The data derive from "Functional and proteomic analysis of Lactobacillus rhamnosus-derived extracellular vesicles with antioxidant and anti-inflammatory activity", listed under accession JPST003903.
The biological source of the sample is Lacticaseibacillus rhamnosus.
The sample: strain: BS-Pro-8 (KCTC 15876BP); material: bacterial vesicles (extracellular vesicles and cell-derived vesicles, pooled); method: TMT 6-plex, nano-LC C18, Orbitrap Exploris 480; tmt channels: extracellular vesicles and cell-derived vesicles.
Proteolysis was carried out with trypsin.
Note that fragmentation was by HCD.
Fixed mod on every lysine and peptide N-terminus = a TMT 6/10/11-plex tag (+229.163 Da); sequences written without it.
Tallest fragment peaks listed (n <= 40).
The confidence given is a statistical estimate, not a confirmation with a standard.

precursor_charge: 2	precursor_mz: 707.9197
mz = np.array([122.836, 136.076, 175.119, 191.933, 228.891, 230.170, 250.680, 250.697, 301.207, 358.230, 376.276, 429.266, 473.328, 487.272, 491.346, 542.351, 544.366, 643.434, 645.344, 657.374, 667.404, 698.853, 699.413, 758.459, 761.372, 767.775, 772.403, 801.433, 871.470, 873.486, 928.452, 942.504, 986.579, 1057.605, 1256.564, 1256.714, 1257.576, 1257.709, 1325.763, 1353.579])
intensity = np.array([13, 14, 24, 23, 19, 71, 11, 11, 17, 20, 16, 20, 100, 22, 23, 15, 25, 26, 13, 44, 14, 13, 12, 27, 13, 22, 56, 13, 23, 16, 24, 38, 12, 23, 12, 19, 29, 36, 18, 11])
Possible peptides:
* QALDDVAPK - 99%
Calculated mass: 1413.8233 Da | Precursor mass error: +1.1 ppm | Matched intensity: 57% | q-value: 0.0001 | Neutral mass: 1413.825 Da | Stretches of unproven order: none
Peak identities:
- 473.328: y2
- 230.170: cleaved tag
- 772.403: b5
- 657.374: b4
- 942.504: b7
- 758.459: y5
- 643.434: y4
- 544.366: y3
- 1057.605: y8
- 871.470: b6
- 358.230: b1
- 429.266: b2
- 376.276: y1
- 873.486: y6
- 542.351: b3
- 699.413: prec-NH3++
- 986.579: y7
Probable second peptide in the scan: AADSAVGFYER (2+, m/z 707.86): y1 175.119, b3 487.272, b5 645.344, b7 801.433, y8 928.452